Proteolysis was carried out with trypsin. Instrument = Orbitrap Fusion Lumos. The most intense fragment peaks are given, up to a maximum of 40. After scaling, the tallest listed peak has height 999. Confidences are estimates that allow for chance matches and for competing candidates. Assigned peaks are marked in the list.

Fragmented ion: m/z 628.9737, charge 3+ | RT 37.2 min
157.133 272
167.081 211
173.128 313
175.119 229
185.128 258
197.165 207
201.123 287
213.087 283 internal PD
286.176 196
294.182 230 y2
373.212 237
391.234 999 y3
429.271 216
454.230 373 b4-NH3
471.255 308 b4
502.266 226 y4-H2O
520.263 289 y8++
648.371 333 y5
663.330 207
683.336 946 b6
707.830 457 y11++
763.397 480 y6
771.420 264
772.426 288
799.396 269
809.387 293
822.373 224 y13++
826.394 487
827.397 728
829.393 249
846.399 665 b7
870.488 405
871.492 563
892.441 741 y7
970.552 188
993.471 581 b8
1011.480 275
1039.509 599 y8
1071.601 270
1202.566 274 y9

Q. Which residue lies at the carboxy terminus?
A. The residue is lysine (K).

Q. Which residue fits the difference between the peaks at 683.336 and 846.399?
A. The observed gap, 163.063, agrees with the residue mass of tyrosine (Y), 163.063.

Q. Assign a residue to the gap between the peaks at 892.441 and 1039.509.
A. Peak-to-peak difference 147.068; matches phenylalanine (F), residue mass 147.068.

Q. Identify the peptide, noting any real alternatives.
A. KIDNPDYFEDKEPFK
Probability correct: 99%

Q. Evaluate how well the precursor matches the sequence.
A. Taking 628.9720 as the calculated m/z, the error equals +2.7 ppm.

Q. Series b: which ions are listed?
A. b4, b6, b7 and b8.

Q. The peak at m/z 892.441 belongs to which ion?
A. The signal at m/z 892.441 corresponds to y7, namely the last 7 residues (EDKEPFK), charge 1+.

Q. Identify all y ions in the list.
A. y2, y3, y5, y6, y7, y8, y9, y11 and y13.